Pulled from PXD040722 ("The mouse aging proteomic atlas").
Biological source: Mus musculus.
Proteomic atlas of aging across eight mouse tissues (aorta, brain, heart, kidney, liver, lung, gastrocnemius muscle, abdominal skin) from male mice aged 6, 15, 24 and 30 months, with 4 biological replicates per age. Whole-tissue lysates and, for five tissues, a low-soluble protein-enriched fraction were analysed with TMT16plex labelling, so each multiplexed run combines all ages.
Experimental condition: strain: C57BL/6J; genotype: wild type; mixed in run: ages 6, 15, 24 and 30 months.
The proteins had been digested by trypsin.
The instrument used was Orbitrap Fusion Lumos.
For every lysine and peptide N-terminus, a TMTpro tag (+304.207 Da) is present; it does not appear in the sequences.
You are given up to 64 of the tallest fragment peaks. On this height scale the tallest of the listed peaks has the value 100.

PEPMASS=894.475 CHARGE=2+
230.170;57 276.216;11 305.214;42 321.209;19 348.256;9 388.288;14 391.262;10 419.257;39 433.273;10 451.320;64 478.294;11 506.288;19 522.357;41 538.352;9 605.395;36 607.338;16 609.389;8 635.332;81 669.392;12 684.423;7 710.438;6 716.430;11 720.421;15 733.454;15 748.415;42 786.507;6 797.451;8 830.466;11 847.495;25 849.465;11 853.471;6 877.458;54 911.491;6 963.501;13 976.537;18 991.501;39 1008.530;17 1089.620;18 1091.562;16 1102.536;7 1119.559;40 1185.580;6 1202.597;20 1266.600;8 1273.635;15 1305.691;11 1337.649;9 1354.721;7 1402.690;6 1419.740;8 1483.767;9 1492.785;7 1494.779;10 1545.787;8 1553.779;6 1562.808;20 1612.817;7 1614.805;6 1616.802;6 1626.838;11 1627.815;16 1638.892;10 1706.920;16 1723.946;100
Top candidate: NSELENQM[Oxidation]AK
Conf.: very strong, 99%
Runners-up: n/a
Modifications: oxidation on M8 | Formula: C62[13C]14H128N16[15N]4O26S | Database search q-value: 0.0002 | Protein match: Probable E3 ubiquitin-protein ligase MID2 (Mid2, Q9QUS6) | Taxon: Mus musculus | Neutral mass: 1786.935 Da | Order taken from the database: none
Interpreted peaks:
635.33 b3
451.32 y1
877.46 b5
305.21 intact tag
748.42 b4
522.36 y2
1119.56 b7
991.50 b6
419.26 b1
605.40 y3-CH4SO
847.50 y5-CH4SO
1202.60 b8-CH4SO
506.29 b2
1089.62 y7-CH4SO
976.54 y6-CH4SO
607.34 a3
1091.56 a7
1273.64 b9-CH4SO
720.42 a4
733.45 y4-CH4SO
963.50 a6
669.39 y3
849.47 a5
1305.69 y9-CH4SO
478.29 a2
391.26 a1
797.45 y4
1266.60 b8
1102.54 b7-NH3
911.49 y5